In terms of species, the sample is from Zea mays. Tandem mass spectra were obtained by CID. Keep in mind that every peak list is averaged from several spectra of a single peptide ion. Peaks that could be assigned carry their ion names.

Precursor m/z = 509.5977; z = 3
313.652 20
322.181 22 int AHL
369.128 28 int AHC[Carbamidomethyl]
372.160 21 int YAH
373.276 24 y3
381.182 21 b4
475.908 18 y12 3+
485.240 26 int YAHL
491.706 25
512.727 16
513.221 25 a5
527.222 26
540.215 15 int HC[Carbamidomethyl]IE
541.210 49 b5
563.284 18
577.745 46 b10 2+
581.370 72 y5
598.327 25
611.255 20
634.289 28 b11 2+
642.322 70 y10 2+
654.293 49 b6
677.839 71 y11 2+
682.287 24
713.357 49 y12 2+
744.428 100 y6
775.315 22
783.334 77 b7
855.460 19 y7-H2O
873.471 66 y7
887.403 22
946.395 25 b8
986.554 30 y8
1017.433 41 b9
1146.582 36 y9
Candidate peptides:
1. TAAHC[Carbamidomethyl]IEYAHLIK [confident, 99%]
PTMs: carbamidomethylation on C5; Formula: C68H107N19O19S; Share of listed intensity explained: 83%; Bonds covered: 11 of 12; Order not fixed by the main ion series: I12-K13